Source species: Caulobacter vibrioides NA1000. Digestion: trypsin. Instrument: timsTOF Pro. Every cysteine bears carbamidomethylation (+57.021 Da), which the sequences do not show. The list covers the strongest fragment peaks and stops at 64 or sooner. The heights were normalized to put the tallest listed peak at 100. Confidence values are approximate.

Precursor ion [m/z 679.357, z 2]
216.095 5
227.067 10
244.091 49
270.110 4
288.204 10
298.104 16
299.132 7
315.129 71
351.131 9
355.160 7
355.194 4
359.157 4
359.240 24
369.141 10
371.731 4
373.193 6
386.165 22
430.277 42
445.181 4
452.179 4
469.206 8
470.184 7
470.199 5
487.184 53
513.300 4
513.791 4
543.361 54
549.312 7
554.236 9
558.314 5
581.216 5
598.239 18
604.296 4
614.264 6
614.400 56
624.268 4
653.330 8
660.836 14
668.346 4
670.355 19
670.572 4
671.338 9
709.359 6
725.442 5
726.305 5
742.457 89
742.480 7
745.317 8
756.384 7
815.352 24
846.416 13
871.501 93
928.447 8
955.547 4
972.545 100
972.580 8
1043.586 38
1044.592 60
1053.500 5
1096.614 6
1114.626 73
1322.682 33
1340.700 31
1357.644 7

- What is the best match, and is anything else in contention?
  DQAATEQALAALR (99%)

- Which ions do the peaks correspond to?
  a2 216.095, b2-NH3 227.067, b2 244.091, y2 288.204, b3-NH3 298.104, b3 315.129, TEQ internal 359.157, y3 359.240, b4-NH3 369.141, y7(2+) 371.731, b4 386.165, y4 430.277, b5-H2O 469.206, b5-NH3 470.184, y5 543.361, b6-H2O 598.239, y6 614.400, p-H2O(2+) 670.355, b7-H2O 726.305, y7 742.457, b8 815.352, y8 871.501, b9 928.447, y9 972.545, y10 1043.586, y11-H2O 1096.614, y11 1114.626

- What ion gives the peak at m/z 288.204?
  The annotation at m/z 288.204 is y2, which stands for the last 2 residues (LR), charge 1+.